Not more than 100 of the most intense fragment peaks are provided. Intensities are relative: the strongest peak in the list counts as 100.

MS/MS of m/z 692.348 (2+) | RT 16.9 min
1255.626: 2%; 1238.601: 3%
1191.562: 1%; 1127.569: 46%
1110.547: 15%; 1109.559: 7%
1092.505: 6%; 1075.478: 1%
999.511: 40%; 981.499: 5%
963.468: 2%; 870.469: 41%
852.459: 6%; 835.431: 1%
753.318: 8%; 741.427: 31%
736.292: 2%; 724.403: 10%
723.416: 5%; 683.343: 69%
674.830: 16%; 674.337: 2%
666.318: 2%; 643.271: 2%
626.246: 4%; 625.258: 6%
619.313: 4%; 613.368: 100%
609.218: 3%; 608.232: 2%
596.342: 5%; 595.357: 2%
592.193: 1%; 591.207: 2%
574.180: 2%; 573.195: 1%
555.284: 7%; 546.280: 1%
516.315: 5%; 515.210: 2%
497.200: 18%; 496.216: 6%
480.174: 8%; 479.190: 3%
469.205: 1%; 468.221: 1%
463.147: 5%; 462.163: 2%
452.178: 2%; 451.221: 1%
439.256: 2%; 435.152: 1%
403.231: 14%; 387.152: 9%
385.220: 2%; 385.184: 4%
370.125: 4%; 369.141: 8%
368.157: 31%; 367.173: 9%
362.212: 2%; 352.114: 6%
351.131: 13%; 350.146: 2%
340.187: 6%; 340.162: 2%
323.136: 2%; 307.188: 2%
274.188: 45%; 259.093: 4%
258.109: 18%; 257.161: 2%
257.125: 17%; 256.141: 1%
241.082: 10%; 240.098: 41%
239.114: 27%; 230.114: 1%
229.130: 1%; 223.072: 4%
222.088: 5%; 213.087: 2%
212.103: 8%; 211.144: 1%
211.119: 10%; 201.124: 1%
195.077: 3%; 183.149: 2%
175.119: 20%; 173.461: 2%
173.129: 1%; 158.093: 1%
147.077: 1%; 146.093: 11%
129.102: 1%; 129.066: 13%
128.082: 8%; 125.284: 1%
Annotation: 175.119 [y1+] | 274.188 [y2+] | 403.231 [y3+] | 516.315 [y4+] | 613.368 [y5+] | 307.188 [y5++] | 741.427 [y6+] | 870.469 [y7+] | 999.511 [y8+] | 1127.569 [y9+] | 1255.626 [y10+] | 257.125 [b2+] | 385.184 [b3+] | 643.271 [b5+] | 158.093 [y1-NH3+] | 257.161 [y2-NH3+] | 385.220 [y3-H2O+] | 595.357 [y5-H2O+] | 596.342 [y5-NH3+] | 723.416 [y6-H2O+] | 724.403 [y6-NH3+] | 362.212 [y6-H2O++] | 852.459 [y7-H2O+] | 981.499 [y8-H2O+] | 1109.559 [y9-H2O+] | 1110.547 [y9-NH3+] | 555.284 [y9-H2O++] | 1238.601 [y10-NH3+] | 619.313 [y10-H2O++] | 239.114 [b2-H2O+] | 240.098 [b2-NH3+] | 367.173 [b3-H2O+] | 368.157 [b3-NH3+] | 496.216 [b4-H2O+] | 497.200 [b4-NH3+] | 625.258 [b5-H2O+] | 626.246 [b5-NH3+] | 753.318 [b6-H2O+] | 1092.505 [b9-H2O+] | 1191.562 [b10-H2O+] | 229.130 [a2+] | 683.343 [prec-H2O++] | 183.149 [internal-PL-CO] | 211.144 [internal-PL] | 230.114 [internal-QE-CO] | 241.082 [internal-EE-H2O] | 258.109 [internal-QE] | 259.093 [internal-EE] | 340.187 [internal-PLE] | 369.141 [internal-QEE-H2O] | 387.152 [internal-QEE] | 439.256 [internal-PLEV] | 515.210 [internal-QQEE]
Best candidate: QQQEEQPLEVR (0.99)
PTMs: none
Formula: C57H94N18O22
Monoisotopic mass: 1382.6790 Da
Explained intensity: 82%
Cleavages seen: 10 of 10
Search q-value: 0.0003
Order taken from the database: none

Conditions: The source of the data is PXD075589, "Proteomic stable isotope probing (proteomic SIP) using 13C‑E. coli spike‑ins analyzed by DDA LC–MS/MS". Recorded for this sample: organism: mouse gut microbiome with Escherichia coli spike-in; material: feces peptides spiked with E. coli peptides; treatment: 13C-labeled E. coli peptide spike-in; dose: 2 atom% 13C. The sample was digested using trypsin. The peptide ions were fragmented by HCD; the mass spectrometer was Orbitrap Fusion.